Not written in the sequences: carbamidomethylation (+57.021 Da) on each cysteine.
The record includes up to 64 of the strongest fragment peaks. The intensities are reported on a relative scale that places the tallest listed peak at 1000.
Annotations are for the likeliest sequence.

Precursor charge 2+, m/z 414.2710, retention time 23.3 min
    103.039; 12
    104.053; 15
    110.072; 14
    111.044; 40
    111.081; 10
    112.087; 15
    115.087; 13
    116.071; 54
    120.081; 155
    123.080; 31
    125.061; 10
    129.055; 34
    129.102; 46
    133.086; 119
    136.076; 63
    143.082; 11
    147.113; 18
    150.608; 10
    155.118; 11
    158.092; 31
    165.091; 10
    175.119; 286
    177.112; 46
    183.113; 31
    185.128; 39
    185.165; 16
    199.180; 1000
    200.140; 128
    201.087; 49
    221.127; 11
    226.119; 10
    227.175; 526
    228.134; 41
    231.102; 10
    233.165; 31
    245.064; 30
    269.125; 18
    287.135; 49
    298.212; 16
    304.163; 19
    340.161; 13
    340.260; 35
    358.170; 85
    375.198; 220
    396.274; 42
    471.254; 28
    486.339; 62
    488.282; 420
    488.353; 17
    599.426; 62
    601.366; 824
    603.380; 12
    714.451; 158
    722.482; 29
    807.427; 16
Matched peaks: 112.087 (immonium R-NH3); 158.092 (y1-NH3+); 175.119 (y1+); 185.128 (LA internal); 199.180 (a2+); 201.087 (AE internal); 227.175 (b2+); 287.135 (y2-NH3+); 298.212 (LLA internal); 304.163 (y2+); 340.260 (b3+); 358.170 (y3-NH3+); 375.198 (y3+); 471.254 (y4-NH3+); 488.282 (y4+); 601.366 (y5+); 714.451 (y6+)
Best hit: LLLLAER (very high)
Mods: none; Calculated mass: 826.5276 Da; Mass error: -0.2 ppm; Backbone bonds with an ion: 6 of 6; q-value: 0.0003

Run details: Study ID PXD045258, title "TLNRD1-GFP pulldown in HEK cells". Sample: Homo sapiens. Experimental condition: strain: HEK293T; material: cell lysate; genotype: transient expression of GFP-TLNRD1; treatment: GFP-TLNRD1 bait; medium: DMEM with 10% fetal bovine serum; extract: GFP-Trap pulldown. Protein digestion was performed with trypsin. MS2 spectra: HCD, acquired on Orbitrap Fusion Lumos.